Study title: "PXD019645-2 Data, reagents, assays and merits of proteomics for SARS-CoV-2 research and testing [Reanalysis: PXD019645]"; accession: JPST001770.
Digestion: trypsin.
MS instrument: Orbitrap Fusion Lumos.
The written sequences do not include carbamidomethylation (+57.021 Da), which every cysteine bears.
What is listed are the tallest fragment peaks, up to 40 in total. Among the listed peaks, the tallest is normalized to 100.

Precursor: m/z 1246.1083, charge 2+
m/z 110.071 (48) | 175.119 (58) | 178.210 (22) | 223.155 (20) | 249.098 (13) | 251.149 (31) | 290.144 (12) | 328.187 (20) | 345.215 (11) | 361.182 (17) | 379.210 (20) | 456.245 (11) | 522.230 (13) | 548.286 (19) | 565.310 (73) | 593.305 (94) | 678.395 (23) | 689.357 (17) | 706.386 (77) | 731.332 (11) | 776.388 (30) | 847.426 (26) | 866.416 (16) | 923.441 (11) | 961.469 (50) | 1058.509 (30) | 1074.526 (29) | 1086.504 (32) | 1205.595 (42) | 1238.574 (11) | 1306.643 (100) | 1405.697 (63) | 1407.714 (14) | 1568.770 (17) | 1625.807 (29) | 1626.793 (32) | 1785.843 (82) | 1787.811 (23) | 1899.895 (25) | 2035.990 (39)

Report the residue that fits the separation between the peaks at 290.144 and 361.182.
Gap 71.038: alanine (A), residue mass 71.037.

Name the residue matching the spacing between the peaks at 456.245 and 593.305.
Between the peaks lies a gap of 137.060, matching histidine (H), for which the residue mass is 137.059.

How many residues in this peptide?
Number of residues: 22.

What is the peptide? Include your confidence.
VDLQHLCGYVTMLNASSQLADR (confidence 0.99)

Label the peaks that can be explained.
175.12 (y_1); 290.14 (y_2); 361.18 (y_3); 689.36 (y_6); 776.39 (y_7); 847.43 (y_8); 961.47 (y_9); 1205.60 (y_11); 1306.64 (y_12); 1568.77 (y_14); 1625.81 (y_15); 328.19 (b_3); 456.25 (b_4); 593.31 (b_5); 706.39 (b_6); 866.42 (b_7); 923.44 (b_8); 1086.50 (b_9); 565.31 (a_5); 678.40 (a_6); 1058.51 (a_9); 223.16 (int HL-CO); 251.15 (int HL); 379.21 (int LQH); 110.07 (imm(H))

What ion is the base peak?
The signal at m/z 1306.643 is annotated y_12: the last 12 residues (TMLNASSQLADR), charge 1+.